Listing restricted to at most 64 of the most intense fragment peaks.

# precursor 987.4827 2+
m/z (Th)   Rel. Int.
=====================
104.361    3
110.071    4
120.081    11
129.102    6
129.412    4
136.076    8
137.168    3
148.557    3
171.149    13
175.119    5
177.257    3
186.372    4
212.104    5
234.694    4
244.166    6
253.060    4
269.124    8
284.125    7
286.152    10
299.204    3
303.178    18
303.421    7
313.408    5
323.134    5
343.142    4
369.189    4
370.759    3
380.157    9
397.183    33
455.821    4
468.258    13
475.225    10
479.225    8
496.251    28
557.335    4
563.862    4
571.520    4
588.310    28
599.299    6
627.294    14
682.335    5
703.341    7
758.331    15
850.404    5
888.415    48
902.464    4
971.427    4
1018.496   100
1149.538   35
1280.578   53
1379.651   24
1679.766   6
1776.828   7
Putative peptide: VVPGGGQVMMPAFDIGDAGR [0.99]
PTMs: none; Formula: C85H136N24O26S2; Error: +0.5 ppm; Explained intensity: 69%; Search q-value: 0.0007; Neutral mass: 1972.951 Da
Matched peaks: 120.081 -> imm F; 171.149 -> a2; 175.119 -> y1; 212.104 -> PGG internal; 269.124 -> PGGG internal; 286.152 -> y3-NH3; 303.178 -> y3; 397.183 -> PGGGQ internal; 475.225 -> y5; 496.251 -> PGGGQV internal; 588.310 -> y6; 703.341 -> y7; 850.404 -> y8; 888.415 -> y18^2+; 1018.496 -> y10; 1149.538 -> y11; 1280.578 -> y12; 1379.651 -> y13

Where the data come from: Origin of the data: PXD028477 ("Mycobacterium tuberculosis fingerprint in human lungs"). Organisms in this study: Homo sapiens and Mycobacterium tuberculosis H37Rv. EBC lyophilised; 35 µg protein in 5% SDS, TCEP/chloroacetamide, S-Trap trypsin digestion; nanoLC C18 50 cm, 60 min gradient, Q Exactive HF-X DDA top12 HCD; Mascot search against human and M. tuberculosis H37Rv. Recorded for this sample: material: exhaled breath condensate; extract: total protein, trypsin digest. The protein sample was treated with trypsin for digestion. Measurements were performed with Q Exactive HF-X as the instrument.